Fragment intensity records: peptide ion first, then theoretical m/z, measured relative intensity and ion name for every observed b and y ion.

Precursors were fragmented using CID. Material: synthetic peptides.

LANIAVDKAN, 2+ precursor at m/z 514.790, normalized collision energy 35
> 185.128	40 [b2]
> 204.098	20 [y2]
> 273.648	10 [y5++]
> 299.171	210 [b3]
> 332.193	60 [y3]
> 365.708	160 [y7++]
> 412.255	340 [b4]
> 413.245	90 [b8++]
> 422.730	100 [y8++]
> 447.220	290 [y4]
> 448.764	130 [b9++]
> 458.248	120 [y9++]
> 483.293	280 [b5]
> 546.288	440 [y5]
> 582.361	130 [b6]
> 617.325	1000 [y6]
> 697.388	70 [b7]
> 730.409	90 [y7]
> 825.483	100 [b8]
> 844.452	130 [y8]
> 896.520	330 [b9]

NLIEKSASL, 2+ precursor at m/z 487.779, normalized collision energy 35
> 219.134	140 [y2]
> 228.134	310 [b2]
> 253.153	20 [y5++]
> 290.171	20 [y3]
> 341.218	430 [b3]
> 343.198	20 [b6++]
> 374.216	70 [y7++]
> 377.203	10 [y4]
> 378.716	30 [b7++]
> 422.232	370 [b8++]
> 430.758	110 [y8++]
> 470.261	430 [b4]
> 505.298	100 [y5]
> 598.356	20 [b5]
> 634.341	560 [y6]
> 685.388	20 [b6]
> 747.425	1000 [y7]
> 756.425	110 [b7]
> 843.457	90 [b8]

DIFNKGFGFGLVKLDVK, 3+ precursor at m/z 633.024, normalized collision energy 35
> 229.118	105 [b2]
> 246.181	667 [y2]
> 376.187	70 [b3]
> 436.284	35 [y8++]
> 474.292	53 [y4]
> 509.818	35 [y9++]
> 538.329	158 [y10++]
> 598.809	35 [b11++]
> 602.387	105 [y5]
> 611.863	105 [y11++]
> 618.325	263 [b5]
> 640.374	737 [y12++]
> 675.346	18 [b6]
> 701.456	88 [y6]
> 704.422	18 [y13++]
> 712.390	298 [b13++]
> 761.443	351 [y14++]
> 814.540	18 [y7]
> 822.414	53 [b7]
> 826.446	1000 [b15++]
> 834.977	702 [y15++]
> 871.561	70 [y8]
> 875.980	35 [b16++]
> 891.519	35 [y16++]
> 1026.504	18 [b9]
> 1196.610	18 [b11]
> 1295.678	35 [b12]
> 1423.773	18 [b13]

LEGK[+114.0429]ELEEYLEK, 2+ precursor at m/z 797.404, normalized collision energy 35
> 243.134	30 [b2]
> 276.155	50 [y2]
> 300.155	50 [b3]
> 389.239	100 [y3]
> 457.235	10 [b7++]
> 542.293	180 [b4]
> 552.303	210 [y4]
> 647.830	140 [y9++]
> 659.830	20 [b10++]
> 671.336	160 [b5]
> 676.341	1000 [y10++]
> 681.345	230 [y5]
> 724.351	20 [b11++]
> 740.862	540 [y11++]
> 784.420	120 [b6]
> 810.388	220 [y6]
> 913.463	120 [b7]
> 923.472	330 [y7]
> 1042.505	90 [b8]
> 1052.515	480 [y8]
> 1205.568	140 [b9]
> 1294.652	20 [y9]
> 1318.652	110 [b10]
> 1351.674	170 [y10]
> 1447.695	100 [b11]

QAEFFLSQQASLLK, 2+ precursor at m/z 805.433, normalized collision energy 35
> 260.197	60 [y2]
> 329.146	70 [b3]
> 373.281	80 [y3]
> 460.313	360 [y4]
> 476.214	60 [b4]
> 531.350	160 [y5]
> 567.830	20 [y10++]
> 623.282	90 [b5]
> 641.364	60 [y11++]
> 659.409	210 [y6]
> 705.885	40 [y12++]
> 736.366	170 [b6]
> 787.467	390 [y7]
> 823.398	50 [b7]
> 874.499	1000 [y8]
> 951.457	60 [b8]
> 987.583	630 [y9]
> 1079.516	60 [b9]
> 1134.652	470 [y10]
> 1150.553	140 [b10]
> 1237.585	60 [b11]
> 1281.720	190 [y11]
> 1350.669	60 [b12]
> 1410.763	100 [y12]
> 1463.753	130 [b13]

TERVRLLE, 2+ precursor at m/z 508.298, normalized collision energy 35
> 148.060	40 [y1]
> 231.098	30 [b2]
> 243.637	10 [b4++]
> 261.145	100 [y2]
> 321.688	240 [b5++]
> 374.229	20 [y3]
> 378.230	200 [b6++]
> 387.199	140 [b3]
> 393.253	550 [y6++]
> 434.772	480 [b7++]
> 457.775	30 [y7++]
> 486.267	1000 [b4]
> 530.330	80 [y4]
> 629.398	230 [y5]
> 642.368	40 [b5]
> 755.452	30 [b6]
> 868.536	30 [b7]

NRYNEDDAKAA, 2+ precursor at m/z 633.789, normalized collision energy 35
> 271.151	50 [b2]
> 289.187	50 [y3]
> 360.224	170 [y4]
> 434.215	20 [b3]
> 454.181	10 [b7++]
> 475.251	80 [y5]
> 489.699	10 [b8++]
> 548.258	40 [b4]
> 553.747	130 [b9++]
> 589.265	1000 [b10++]
> 677.300	80 [b5]
> 792.327	200 [b6]
> 907.354	470 [b7]
> 978.391	690 [b8]
> 996.427	60 [y9]
> 1106.486	90 [b9]

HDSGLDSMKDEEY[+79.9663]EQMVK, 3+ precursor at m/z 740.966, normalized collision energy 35
> 246.181	50 [y2]
> 253.093	330 [b2]
> 255.619	10 [b5++]
> 313.132	30 [b6++]
> 317.665	20 [y5++]
> 340.125	40 [b3]
> 356.648	20 [b7++]
> 377.222	120 [y3]
> 397.147	20 [b4]
> 422.169	80 [b8++]
> 439.180	60 [y6++]
> 486.216	30 [b9++]
> 503.701	40 [y7++]
> 505.280	100 [y4]
> 510.231	290 [b5]
> 543.730	380 [b10++]
> 568.222	90 [y8++]
> 608.251	200 [b11++]
> 625.258	640 [b6]
> 634.323	150 [y5]
> 672.772	130 [b12++]
> 689.783	190 [y10++]
> 712.290	410 [b7]
> 755.304	110 [y11++]
> 794.287	130 [b13++]
> 798.820	640 [y12++]
> 843.330	410 [b8]
> 856.333	180 [y13++]
> 858.808	160 [b14++]
> 877.353	300 [y6]
> 912.875	110 [y14++]
> 922.838	310 [b15++]
> 941.386	270 [y15++]
> 971.425	230 [b9]
> 984.902	1000 [y16++]
> 988.358	370 [b16++]
> 1006.395	240 [y7]
> 1037.892	120 [b17++]
> 1042.415	890 [y17++]
> 1086.452	40 [b10]
> 1215.495	20 [b11]
> 1250.465	300 [y9]
> 1378.560	30 [y10]
> 1587.567	20 [b13]

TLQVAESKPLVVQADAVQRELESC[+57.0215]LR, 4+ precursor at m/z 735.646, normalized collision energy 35
> 215.139	21 [b2]
> 288.203	11 [y2]
> 343.198	74 [b3]
> 442.266	84 [b4]
> 448.234	21 [y3]
> 477.766	11 [b9++]
> 513.303	63 [b5]
> 531.772	21 [y8++]
> 534.308	11 [b10++]
> 535.266	84 [y4]
> 558.946	42 [y14+++]
> 583.843	63 [b11++]
> 591.969	179 [y15+++]
> 595.801	42 [y9++]
> 624.991	53 [y16+++]
> 633.377	95 [b12++]
> 642.346	63 [b6]
> 645.335	84 [y10++]
> 664.308	105 [y5]
> 680.854	126 [y11++]
> 695.037	274 [y18+++]
> 697.406	63 [b13++]
> 721.730	84 [b20+++]
> 759.425	53 [b21+++]
> 766.746	137 [y20+++]
> 773.886	432 [y13++]
> 777.392	32 [y6]
> 790.438	21 [b15++]
> 802.439	53 [b22+++]
> 809.760	253 [y21+++]
> 825.957	53 [b16++]
> 831.450	32 [b23+++]
> 833.439	232 [y22+++]
> 837.915	432 [y14++]
> 857.473	53 [b8]
> 866.462	653 [y23+++]
> 875.491	21 [b17++]
> 884.794	11 [b24+++]
> 887.449	253 [y15++]
> 906.435	11 [y7]
> 909.148	1000 [y24+++]
> 922.488	21 [b25+++]
> 936.983	84 [y16++]
> 939.520	21 [b18++]
> 993.525	21 [y17++]
> 1017.571	21 [b19++]
> 1042.052	158 [y18++]
> 1067.609	21 [b10]
> 1082.092	74 [b20++]
> 1138.634	21 [b21++]
> 1166.678	95 [b11]
> 1265.746	21 [b12]

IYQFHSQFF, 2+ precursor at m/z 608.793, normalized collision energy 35
> 277.155	187 [b2]
> 313.155	461 [y2]
> 345.174	110 [b5++]
> 388.690	22 [b6++]
> 405.213	121 [b3]
> 406.690	11 [y6++]
> 441.213	22 [y3]
> 452.719	77 [b7++]
> 470.719	88 [y7++]
> 526.253	1000 [b8++]
> 528.245	66 [y4]
> 552.282	165 [b4]
> 665.304	99 [y5]
> 689.341	154 [b5]
> 776.373	55 [b6]
> 812.373	286 [y6]
> 904.431	703 [b7]
> 940.431	527 [y7]
> 1051.500	483 [b8]
> 1103.495	66 [y8]